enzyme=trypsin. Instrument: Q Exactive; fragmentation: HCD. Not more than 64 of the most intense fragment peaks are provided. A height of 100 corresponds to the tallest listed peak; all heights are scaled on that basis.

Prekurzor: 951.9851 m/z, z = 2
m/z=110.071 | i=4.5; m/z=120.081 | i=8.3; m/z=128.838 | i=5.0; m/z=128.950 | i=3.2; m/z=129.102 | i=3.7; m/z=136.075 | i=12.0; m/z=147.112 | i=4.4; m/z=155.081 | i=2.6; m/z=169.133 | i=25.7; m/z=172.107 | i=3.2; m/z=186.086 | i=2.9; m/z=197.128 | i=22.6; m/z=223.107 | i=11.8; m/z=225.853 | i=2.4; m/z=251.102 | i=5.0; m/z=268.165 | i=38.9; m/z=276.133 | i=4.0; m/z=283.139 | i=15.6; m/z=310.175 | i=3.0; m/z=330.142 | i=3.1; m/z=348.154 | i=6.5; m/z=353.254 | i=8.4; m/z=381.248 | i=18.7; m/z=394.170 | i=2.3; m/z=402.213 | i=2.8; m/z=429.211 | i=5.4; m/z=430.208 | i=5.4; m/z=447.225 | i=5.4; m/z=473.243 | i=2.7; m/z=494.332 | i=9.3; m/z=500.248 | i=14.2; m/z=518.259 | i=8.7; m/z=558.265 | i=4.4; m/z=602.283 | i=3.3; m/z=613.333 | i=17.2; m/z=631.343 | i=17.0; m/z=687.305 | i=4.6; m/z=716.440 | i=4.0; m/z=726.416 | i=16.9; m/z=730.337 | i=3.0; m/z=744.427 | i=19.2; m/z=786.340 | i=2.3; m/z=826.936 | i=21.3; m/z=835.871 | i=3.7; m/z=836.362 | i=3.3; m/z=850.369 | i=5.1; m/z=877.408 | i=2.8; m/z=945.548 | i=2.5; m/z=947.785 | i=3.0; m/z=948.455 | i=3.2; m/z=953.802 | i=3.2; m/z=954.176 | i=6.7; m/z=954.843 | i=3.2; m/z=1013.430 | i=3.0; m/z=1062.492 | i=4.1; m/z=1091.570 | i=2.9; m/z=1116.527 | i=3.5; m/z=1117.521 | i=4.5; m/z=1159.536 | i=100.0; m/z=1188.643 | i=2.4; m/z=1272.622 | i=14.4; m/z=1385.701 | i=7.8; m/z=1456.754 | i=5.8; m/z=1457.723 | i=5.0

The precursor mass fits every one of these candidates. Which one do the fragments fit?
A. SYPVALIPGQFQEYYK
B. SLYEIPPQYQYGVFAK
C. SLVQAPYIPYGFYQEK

Answer: A

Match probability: 99%
Assignments:
| m/z | ion |
|---|---|
| 120.081 | imm. F |
| 129.102 | y1-H2O |
| 136.075 | imm. Y |
| 147.112 | y1 |
| 155.081 | PG internal |
| 169.133 | PV-CO internal |
| 186.086 | GQ internal |
| 197.128 | PV internal |
| 223.107 | a2 |
| 251.102 | b2 |
| 268.165 | PVA internal |
| 276.133 | QF internal |
| 283.139 | PGQ internal |
| 310.175 | y2 |
| 330.142 | b3-H2O |
| 348.154 | b3 |
| 381.248 | PVAL internal |
| 429.211 | b4-H2O |
| 430.208 | PGQF internal |
| 447.225 | b4 |
| 473.243 | y3 |
| 494.332 | PVALI internal |
| 500.248 | b5-H2O |
| 518.259 | b5 |
| 558.265 | PGQFQ internal |
| 602.283 | y4 |
| 613.333 | b6-H2O |
| 631.343 | b6 |
| 687.305 | PGQFQE internal |
| 726.416 | b7-H2O |
| 730.337 | y5 |
| 744.427 | b7 |
| 826.936 | y14++ |
| 877.408 | y6 |
| 1062.492 | y8 |
| 1159.536 | y9 |
| 1272.622 | y10 |
| 1385.701 | y11 |
| 1456.754 | y12 |